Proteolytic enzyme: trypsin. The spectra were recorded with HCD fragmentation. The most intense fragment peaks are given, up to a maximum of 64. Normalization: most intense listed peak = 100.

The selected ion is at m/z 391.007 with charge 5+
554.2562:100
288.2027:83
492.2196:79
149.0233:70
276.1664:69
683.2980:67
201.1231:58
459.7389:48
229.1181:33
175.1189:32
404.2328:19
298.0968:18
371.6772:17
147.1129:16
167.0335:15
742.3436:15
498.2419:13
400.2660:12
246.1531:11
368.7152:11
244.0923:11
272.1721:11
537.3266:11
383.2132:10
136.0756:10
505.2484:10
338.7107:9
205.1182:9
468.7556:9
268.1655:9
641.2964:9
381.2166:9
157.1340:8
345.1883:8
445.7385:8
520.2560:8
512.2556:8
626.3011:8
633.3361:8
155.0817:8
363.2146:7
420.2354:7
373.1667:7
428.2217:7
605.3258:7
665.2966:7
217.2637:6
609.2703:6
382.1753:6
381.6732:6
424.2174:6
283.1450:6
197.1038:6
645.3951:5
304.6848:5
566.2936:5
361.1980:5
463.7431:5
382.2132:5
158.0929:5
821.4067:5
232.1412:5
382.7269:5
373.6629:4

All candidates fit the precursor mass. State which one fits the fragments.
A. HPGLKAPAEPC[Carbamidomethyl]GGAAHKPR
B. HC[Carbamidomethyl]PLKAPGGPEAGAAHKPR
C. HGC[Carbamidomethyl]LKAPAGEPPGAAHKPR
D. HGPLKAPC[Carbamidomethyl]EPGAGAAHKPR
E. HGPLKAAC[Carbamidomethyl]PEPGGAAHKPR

B fits best. In terms of matched b and y ions, the counts are 7 for A, 12 for B, 7 for C, 8 for D and 7 for E.

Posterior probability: 0.99
Labelled peaks: y1-17 at 158.0929, y1 at 175.1189, y2 at 272.1721, b2 at 298.0968, y5^2 at 304.6848, y10^3 at 345.1883, y7^2 at 368.7152, y3 at 400.2660, y8^2 at 404.2328, b9^2 at 459.7389, y9^2 at 468.7556, y4 at 537.3266, y18^3 at 605.3258
Apparently also in the isolation window: DQALTEEHAR/3 at m/z 390.52, with b2 at 244.0923, y3 at 383.2132, y4 at 512.2556, y5 at 641.2964, y6 at 742.3436